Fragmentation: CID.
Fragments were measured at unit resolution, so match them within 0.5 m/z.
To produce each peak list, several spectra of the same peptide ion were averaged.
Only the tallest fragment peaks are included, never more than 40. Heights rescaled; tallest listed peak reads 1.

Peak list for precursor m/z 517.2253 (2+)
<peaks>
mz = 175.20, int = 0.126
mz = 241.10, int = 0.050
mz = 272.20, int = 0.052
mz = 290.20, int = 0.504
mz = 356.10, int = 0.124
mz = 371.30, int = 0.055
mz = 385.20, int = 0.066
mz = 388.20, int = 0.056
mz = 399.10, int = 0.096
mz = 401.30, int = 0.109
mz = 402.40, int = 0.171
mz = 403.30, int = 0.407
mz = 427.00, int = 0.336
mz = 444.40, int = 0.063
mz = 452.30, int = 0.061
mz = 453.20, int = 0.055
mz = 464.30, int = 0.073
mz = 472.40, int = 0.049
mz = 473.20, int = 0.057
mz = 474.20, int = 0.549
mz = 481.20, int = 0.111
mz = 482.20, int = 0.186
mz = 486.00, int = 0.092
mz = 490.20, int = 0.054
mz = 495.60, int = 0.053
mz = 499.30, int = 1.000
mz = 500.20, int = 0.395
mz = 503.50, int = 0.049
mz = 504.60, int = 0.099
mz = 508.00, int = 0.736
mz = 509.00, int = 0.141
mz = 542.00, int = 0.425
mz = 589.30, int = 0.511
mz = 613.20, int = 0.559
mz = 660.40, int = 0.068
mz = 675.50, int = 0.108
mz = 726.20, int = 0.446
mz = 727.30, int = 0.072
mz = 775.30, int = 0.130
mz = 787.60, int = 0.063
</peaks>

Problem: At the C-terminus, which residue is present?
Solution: It is arginine (R).

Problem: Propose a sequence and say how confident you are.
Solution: EEDADALDR, firm, 99%

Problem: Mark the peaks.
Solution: 175.20: y1, 241.10: b2-H2O, 272.20: y2-H2O, 290.20: y2, 356.10: b3-H2O, 385.20: y3-H2O, 388.20: y7++, 403.30: y3, 474.20: y4, 508.00: precursor-H2O++, 589.30: y5, 613.20: b6-H2O, 660.40: y6, 775.30: y7

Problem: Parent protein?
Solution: U1 snRNP-associated protein usp107 (usp107, Q8WZK0), residues 487 to 495.

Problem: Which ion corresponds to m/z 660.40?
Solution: m/z 660.40 corresponds to y6, i.e. the last 6 residues (ADALDR), charge 1+.

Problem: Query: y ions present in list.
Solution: y1, y2, y3, y4, y5, y6 and y7.